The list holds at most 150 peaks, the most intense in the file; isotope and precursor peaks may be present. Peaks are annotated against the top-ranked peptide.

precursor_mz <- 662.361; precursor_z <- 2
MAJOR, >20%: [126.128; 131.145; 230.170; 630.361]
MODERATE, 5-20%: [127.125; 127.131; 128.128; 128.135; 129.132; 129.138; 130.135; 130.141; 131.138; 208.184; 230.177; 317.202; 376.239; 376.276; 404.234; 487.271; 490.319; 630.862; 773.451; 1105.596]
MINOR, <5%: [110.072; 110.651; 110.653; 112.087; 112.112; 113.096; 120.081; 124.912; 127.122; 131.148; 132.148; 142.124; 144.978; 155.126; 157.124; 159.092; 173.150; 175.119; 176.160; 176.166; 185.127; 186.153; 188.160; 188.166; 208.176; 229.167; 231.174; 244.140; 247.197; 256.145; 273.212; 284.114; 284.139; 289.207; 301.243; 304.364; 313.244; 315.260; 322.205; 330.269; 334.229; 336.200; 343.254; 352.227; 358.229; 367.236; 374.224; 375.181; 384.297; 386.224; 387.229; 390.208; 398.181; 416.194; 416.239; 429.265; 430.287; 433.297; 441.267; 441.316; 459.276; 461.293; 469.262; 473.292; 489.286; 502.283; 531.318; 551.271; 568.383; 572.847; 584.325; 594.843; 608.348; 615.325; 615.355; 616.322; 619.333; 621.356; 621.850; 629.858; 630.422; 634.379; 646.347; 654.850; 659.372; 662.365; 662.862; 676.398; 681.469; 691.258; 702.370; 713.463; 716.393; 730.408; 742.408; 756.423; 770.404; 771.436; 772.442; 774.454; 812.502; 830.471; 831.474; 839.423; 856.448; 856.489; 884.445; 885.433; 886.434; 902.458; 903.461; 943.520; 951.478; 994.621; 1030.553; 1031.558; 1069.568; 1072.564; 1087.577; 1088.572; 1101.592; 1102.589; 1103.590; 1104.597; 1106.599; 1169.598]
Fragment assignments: 376.276 (y1 +K[+229.1629]); 490.319 (y2 +N); 676.398 (y3 +W); 773.451 (y4 +P); 317.202 (b1 +[+229.1629]-S); 404.234 (b2 +S); 551.271 (b3 +M[+15.9949]); 473.292 (y2-NH3); 659.372 (y3-NH3); 756.423 (y4-NH3); 856.489 (y5-CH4SO); 943.520 (y6-CH4SO); 386.224 (b2-H2O); 487.271 (b3-CH4SO); 584.325 (b4-CH4SO); 770.404 (b5-CH4SO); 884.445 (b6-CH4SO); 289.207 (a1); 376.239 (a2); 630.361 (precursor-CH4SO 2+); 662.365 (precursor 2+); 398.181 (internal PWN); 159.092 (immonium W); 230.170 (intact tag); 126.128 (reporter ion); 127.122 (reporter ion); 127.125 (reporter ion); 127.131 (reporter ion); 128.128 (reporter ion); 128.135 (reporter ion); 129.132 (reporter ion); 129.138 (reporter ion); 130.135 (reporter ion); 130.141 (reporter ion); 131.138 (reporter ion); 131.145 (reporter ion); 131.148 (reporter ion); 132.148 (reporter ion 13C); 231.174 (intact tag 13C); 630.862 (precursor-CH4SO 2+ 13C); 662.862 (precursor 2+ 13C); 774.454 (y4 13C)
Top hit: [+229.1629]-SSM[+15.9949]PWNK[+229.1629] (99%)
Molecular formula: C53[13C]8H96N12[15N]2O16S
Theoretical neutral mass: 1322.7059 Da
Share of listed intensity explained: 73%
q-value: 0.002
Organism: Homo sapiens
Stretches of unproven order: none

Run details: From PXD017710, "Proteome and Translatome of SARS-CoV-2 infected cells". This one is from Homo sapiens. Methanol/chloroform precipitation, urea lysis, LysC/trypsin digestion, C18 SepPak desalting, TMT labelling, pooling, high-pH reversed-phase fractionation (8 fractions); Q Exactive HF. Experimental condition: run type: fraction series; material: cells; fraction: 7. Peptides were generated by digestion with trypsin. Fragment spectra were generated by HCD and measured on Q Exactive HF.